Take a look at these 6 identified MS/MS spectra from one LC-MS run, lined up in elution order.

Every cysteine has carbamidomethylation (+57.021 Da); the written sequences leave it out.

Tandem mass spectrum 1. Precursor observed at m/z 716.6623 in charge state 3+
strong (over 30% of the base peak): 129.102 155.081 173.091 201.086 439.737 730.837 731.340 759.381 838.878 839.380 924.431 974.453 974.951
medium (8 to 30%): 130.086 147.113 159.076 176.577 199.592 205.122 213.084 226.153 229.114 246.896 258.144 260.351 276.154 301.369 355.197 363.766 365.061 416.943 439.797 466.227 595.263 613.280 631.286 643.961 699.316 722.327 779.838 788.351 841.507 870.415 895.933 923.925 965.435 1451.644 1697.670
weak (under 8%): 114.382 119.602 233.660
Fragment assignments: 759.381: y6, 201.086: b2, 974.951: y17++ iso1, 839.380: y14++ iso1, 173.091: a2, 731.340: y12++ iso1, 838.878: y14++, 974.453: y17++, 129.102: y1-H2O, 924.431: y16++ iso1, 730.837: y12++, 258.144: y2-H2O, 788.351: y13++, 923.925: y16++, 722.327: y12-NH3++, 779.838: y13-NH3++, 965.435: y17-H2O++, 147.113: y1, 130.086: y1-NH3, 276.154: y2, 870.415: y7-H2O, 613.280: internal PKEEE, 355.197: internal EPK, 226.153: internal PK, 159.076: internal TG
Possible identities:
1) AETGLTDGEEKEEPKEEEK (0.90)
Explained intensity: 71%
Source protein: Synaptotagmin-1 (SYT1, P21579)
Position in protein: 124-142
Measured neutral mass: 2146.965 Da

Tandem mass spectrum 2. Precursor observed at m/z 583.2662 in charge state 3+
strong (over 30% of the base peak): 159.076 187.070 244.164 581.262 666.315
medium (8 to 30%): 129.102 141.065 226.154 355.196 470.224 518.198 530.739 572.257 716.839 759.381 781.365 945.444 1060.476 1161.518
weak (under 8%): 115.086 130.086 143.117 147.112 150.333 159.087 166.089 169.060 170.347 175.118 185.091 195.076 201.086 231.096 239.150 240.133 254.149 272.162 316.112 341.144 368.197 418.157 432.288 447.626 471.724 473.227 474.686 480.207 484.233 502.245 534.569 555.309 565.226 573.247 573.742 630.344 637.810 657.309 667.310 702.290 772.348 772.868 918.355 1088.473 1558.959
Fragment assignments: 159.076: a2, 187.070: b2, 244.164: y2, 581.262: y10++, 666.315: y12++, 716.839: y13++, 1060.476: y9, 129.102: y1-H2O, 759.381: y6, 355.196: y3-H2O, 945.444: y8, 226.154: y2-H2O, 1161.518: y10, 530.739: y9++, 572.257: y10-H2O++, 781.365: y14++, 316.112: b3, 147.112: y1, 630.344: y5, 484.233: y4-H2O, 473.227: y8++, 657.309: y12-H2O++, 772.348: y14-H2O++, 201.086: internal AE, 637.810: y11++, 169.060: b2-H2O, 502.245: y4, 231.096: internal ET, 130.086: y1-NH3
Possible identities:
1) DAETGLTDGEEKEEPK (0.99)
Explained intensity: 75%
Source protein: Synaptotagmin-1 (SYT1, P21579)
Position in protein: 123-138
Measured neutral mass: 1746.777 Da

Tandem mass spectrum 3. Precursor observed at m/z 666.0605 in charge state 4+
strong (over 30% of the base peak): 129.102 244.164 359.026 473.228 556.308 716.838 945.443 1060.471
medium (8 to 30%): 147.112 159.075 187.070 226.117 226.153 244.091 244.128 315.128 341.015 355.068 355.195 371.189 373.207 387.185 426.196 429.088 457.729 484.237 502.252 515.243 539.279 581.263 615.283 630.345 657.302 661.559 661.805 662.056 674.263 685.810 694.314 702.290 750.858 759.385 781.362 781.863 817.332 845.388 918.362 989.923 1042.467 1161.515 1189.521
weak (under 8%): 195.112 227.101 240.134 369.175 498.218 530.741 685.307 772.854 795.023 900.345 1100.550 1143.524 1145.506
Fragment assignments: 244.164: y2, 129.102: y1-H2O, 556.308: b5, 716.838: y13++, 945.443: y8, 473.228: y8++, 1060.471: y9, 226.153: y2-H2O, 1161.515: y10, 355.195: y3-H2O, 315.128: internal DQA, 759.385: y6, 502.252: y4, 581.263: y10++, 244.128: b2, 539.279: b5-NH3, 515.243: b9++, 244.091: internal DQ, 426.196: b4-NH3, 694.314: b13++, 147.112: y1, 457.729: b8++, 630.345: y5, 159.075: internal TG, 226.117: b2-H2O, 781.863: y14++ iso1, 661.805: parent-NH3++++, 484.237: y4-H2O, 1042.467: y9-H2O, 662.056: parent-NH3++++ iso1, 685.810: b13-NH3++, 750.858: b14++, 781.362: y14++, 371.189: y6-H2O++, 615.283: b11++, 373.207: y3, 387.185: internal EEK, 661.559: parent-H2O++++, 187.070: internal DA, 369.175: internal EEK-H2O, 530.741: y9++, 772.854: y14-NH3++, 227.101: b2-NH3, 685.307: b13-H2O++, 1143.524: y10-H2O
Possible identities:
1) KDQALKDDDAETGLTDGEEKEEPK (0.99)
Explained intensity: 79%
Source protein: Synaptotagmin-1 (SYT1, P21579)
Position in protein: 115-138
Measured neutral mass: 2660.213 Da

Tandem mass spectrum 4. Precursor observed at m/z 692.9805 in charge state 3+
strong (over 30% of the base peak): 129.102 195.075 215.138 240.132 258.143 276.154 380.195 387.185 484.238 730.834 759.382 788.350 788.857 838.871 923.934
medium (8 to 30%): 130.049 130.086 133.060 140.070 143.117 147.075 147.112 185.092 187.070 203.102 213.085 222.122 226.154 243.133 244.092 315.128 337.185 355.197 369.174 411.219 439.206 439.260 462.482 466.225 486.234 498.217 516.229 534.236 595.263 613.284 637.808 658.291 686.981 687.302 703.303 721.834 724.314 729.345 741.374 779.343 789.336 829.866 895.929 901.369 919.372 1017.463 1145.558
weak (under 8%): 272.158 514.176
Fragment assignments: 129.102: y1-H2O, 730.834: y12++, 759.382: y6, 838.871: y14++, 258.143: y2-H2O, 788.857: y13++ iso1, 484.238: b5-H2O, 215.138: internal LT, 788.350: y13++, 387.185: y3-H2O, 276.154: y2, 380.195: y6++, 923.934: y16++, 355.197: internal EPK, 534.236: y4, 1017.463: y8, 516.229: y4-H2O, 829.866: y14-H2O++, 147.112: y1, 130.086: y1-NH3, 779.343: y13-H2O++, 213.085: b2-H2O, 741.374: y6-H2O, 226.154: internal PK, 637.808: y10++, 721.834: y12-H2O++, 686.981: parent-H2O+++, 337.185: internal EPK-H2O, 1145.558: y9, 687.302: parent-NH3+++, 187.070: internal GE, 203.102: y3++, 595.263: b11++, 272.158: internal TGL
Possible identities:
1) ETGLTDGEEKEEPKEEEK (0.99)
Explained intensity: 71%
Source protein: Synaptotagmin-1 (SYT1, P21579)
Position in protein: 125-142
Measured neutral mass: 2075.920 Da

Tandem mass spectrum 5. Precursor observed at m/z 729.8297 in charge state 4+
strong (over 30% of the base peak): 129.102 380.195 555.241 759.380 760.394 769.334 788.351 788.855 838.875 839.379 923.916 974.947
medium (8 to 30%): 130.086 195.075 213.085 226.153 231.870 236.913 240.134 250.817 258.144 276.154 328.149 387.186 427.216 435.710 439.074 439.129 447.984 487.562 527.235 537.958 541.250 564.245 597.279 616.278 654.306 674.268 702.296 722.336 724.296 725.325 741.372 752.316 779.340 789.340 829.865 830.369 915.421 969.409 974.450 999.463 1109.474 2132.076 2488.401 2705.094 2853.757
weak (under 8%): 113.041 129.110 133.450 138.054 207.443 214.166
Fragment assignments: 839.379: y14++ iso1, 769.334: b7, 838.875: y14++, 923.916: y16++, 129.102: y1-H2O, 759.380: y6, 788.855: y13++ iso1, 788.351: y13++, 555.241: b11-H2O++, 380.195: y6++, 258.144: y2-H2O, 387.186: y3-H2O, 830.369: y14-NH3++, 725.325: parent-H2O++++, 654.306: b6, 276.154: y2, 741.372: y6-H2O, 779.340: y13-H2O++, 974.450: y17++, 999.463: y8-H2O, 829.865: y14-H2O++, 969.409: b9, 487.562: y12+++, 915.421: y16-NH3++, 1109.474: b11-H2O, 597.279: y15+++, 435.710: y7-H2O++, 564.245: b11++, 130.086: y1-NH3, 226.153: internal PK
Possible identities:
1) [-17.0265]-QALKDDDAETGLTDGEEKEEPKEEEK (0.90)
Explained intensity: 67%
Source protein: Synaptotagmin-1 (SYT1, P21579)
Position in protein: 117-142
Measured neutral mass: 2915.290 Da

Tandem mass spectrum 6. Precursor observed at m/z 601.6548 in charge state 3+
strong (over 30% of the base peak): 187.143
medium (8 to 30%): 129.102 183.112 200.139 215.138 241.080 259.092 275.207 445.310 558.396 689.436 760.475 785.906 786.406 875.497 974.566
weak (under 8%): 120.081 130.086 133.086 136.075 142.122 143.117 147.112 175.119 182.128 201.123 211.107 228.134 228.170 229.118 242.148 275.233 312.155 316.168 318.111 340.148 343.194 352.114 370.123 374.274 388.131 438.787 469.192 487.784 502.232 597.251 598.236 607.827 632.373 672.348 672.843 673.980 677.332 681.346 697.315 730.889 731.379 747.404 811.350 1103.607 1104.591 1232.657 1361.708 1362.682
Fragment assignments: 187.143: a2, 875.497: y8, 786.406: y14-NH3++, 129.102: y1-H2O, 558.396: y5, 275.207: y2, 215.138: b2, 259.092: internal EE, 445.310: y4, 241.080: internal EE-H2O, 760.475: y7, 200.139: internal QV-CO, 689.436: y6, 785.906: y14-H2O++, 974.566: y9, 201.123: internal VE-CO, 229.118: internal VE, 147.112: y1, 681.346: y12++, 370.123: internal EEE-H2O, 374.274: y3, 228.170: internal VK, 130.086: y1-NH3, 242.148: internal LQ, 1103.607: y10, 1361.708: y12, 211.107: internal VE-H2O, 487.784: y9++, 343.194: b3, 228.134: internal QV, 607.827: y11-H2O++, 730.889: y13++, 316.168: internal AML, 672.843: y12-NH3++, 1232.657: y11, 672.348: y12-H2O++, 388.131: internal EEE, 318.111: internal DAM
Possible identities:
1) TLQVEEEVDAMLAVKK (0.99)
Explained intensity: 80%
Source protein: Synaptotagmin-1 (SYT1, P21579)
Position in protein: 407-422
Measured neutral mass: 1801.943 Da

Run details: The sample material stems from Homo sapiens. The spectra were recorded with HCD fragmentation.